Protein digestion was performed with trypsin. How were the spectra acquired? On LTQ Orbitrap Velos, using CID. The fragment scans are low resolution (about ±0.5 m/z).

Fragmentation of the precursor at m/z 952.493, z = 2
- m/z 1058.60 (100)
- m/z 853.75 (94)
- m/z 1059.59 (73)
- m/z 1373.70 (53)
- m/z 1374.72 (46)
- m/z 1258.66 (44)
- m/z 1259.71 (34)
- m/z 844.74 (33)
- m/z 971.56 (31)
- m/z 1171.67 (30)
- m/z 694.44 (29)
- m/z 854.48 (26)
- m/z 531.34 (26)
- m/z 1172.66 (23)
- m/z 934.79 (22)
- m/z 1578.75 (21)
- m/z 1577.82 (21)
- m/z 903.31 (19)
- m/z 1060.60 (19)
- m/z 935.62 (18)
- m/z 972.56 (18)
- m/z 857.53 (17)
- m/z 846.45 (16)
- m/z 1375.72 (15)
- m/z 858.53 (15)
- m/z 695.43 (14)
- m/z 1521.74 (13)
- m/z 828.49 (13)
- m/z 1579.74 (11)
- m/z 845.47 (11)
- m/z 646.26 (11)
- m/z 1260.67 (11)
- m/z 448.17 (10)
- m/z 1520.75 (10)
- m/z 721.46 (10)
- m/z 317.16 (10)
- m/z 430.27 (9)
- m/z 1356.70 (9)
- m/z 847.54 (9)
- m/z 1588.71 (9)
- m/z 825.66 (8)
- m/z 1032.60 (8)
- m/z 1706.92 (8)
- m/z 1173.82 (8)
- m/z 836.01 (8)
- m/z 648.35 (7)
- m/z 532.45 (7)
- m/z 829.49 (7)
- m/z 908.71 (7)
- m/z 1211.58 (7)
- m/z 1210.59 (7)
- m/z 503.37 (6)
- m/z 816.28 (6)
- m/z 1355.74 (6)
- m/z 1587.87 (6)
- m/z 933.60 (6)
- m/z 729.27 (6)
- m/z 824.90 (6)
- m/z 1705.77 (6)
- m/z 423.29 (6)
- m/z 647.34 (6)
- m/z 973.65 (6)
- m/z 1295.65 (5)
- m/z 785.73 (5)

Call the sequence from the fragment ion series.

The precursor ion at m/z 952.493 carries charge 2+, so its neutral mass is 1902.971 Da.

y series | from C-terminus | start H2O + H+ (19.018):
y 317.16: +298.14 = unidentified residues
y 430.27: +113.11 = L/I
y 694.44: +264.17 = a gap that may be T + Y (this step gives no order)
y 857.53: +163.09 = Y
y 971.56: +114.03 = N
y 1058.60: +87.04 = S
y 1171.67: +113.07 = L/I
y 1258.66: +86.99 = S
y 1373.70: +115.04 = D
y 1520.75: +147.05 = F
y 1577.82: +57.07 = G
y 1705.77: +127.95 = a gap that may be K/Q, or A + G (this step gives no order)
Delta (MH+ - last y): 198.21 = a gap that may be P + T, or V + V (this step gives no order)

b fragments, read from the N-terminus, starting with one proton (1.007):
b 646.26: +645.25 = unidentified residues
b 846.45: +200.19 = a gap that may be A + E, or C + P, or L/I + S, or T + V (this step gives no order)
b 933.60: +87.15 = S
b 1210.59: +276.99 = a gap that may be N + Y (this step gives no order)
b 1587.87: +377.28 = unidentified residues
Step from the final b ion to the whole peptide (MH+ - H2O): 298.10 = unidentified residues

Sequence with mass gaps: (198.21 Da)(127.95 Da)GFDSLSNY(264.17 Da)L(298.14 Da). L is written for L/I.

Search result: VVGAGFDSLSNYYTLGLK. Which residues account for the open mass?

VV weighs 198.137, for the gap of 198.21.
GA weighs 128.059, for the gap of 127.95.
YT weighs 264.111, for the gap of 264.17.
GLK weighs 298.200, for the gap of 298.14.
Its calculated mass is 1902.973 Da, and the precursor gives 1902.971.

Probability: 0.99
Fragment ions: 317.16: y3, 430.27: y4, 503.37: a6, 531.34: b6 or y5, 646.26: b7, 647.34: b7+i, 694.44: y6, 695.43: y6+i, 824.90: y15^2, 828.49: b9-H2O, 844.74: y16-H2O^2, 846.45: b9, 847.54: b9+i, 853.75: y16^2, 857.53: y7, 903.31: y17^2, 933.60: b10, 971.56: y8, 972.56: y8+i, 1058.60: y9, 1059.59: y9+i, 1171.67: y10, 1172.66: y10+i, 1210.59: b12, 1258.66: y11, 1259.71: y11+i, 1356.70: y12-NH3 or b13-NH3, 1373.70: y12, 1374.72: y12+i, 1520.75: y13, 1577.82: y14, 1578.75: y14+i, 1587.87: b15, 1705.77: y16